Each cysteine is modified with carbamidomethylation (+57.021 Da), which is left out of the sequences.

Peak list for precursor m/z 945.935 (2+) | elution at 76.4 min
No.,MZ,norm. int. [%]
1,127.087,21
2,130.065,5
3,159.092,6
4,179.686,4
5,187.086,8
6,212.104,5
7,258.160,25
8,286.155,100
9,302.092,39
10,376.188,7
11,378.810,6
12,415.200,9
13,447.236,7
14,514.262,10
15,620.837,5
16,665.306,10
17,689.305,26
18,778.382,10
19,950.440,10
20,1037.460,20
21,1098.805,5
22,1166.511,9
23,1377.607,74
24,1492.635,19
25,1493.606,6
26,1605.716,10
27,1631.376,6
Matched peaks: 376.19: y3+ +NSR; 447.24: y4+ +A; 665.31: y6+ +SM; 778.38: y7+ +I; 950.44: y9+ +GD; 1037.46: y10+ +S; 1166.51: y11+ +E; 1377.61: y13+ +PN; 689.31: y13++; 1492.64: y14+ +D; 1605.72: y15+ +L; 286.16: b2+ +VW; 514.26: b4+ +LD; 258.16: a2+; 212.10: internal-PN; 415.20: internal-WLD; 159.09: immonium W
Best match: VWLDPNESGDISMANSR
How sure: good, 85%
Other possibilities: VWLDPNEGSDISMANSR [speculative, 10%]
Elemental formula: C79H123N23O29S | Theoretical neutral mass: 1889.8578 Da | Explained intensity: 77% | Bonds covered: 10 of 16 | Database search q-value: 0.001

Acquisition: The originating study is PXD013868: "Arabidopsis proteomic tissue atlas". Taxon: Arabidopsis thaliana. Conditions of this sample: strain: Columbia-0; genotype: wild type. The digesting enzyme was trypsin. The instrument in this experiment was Q Exactive HF; ions were fragmented by HCD.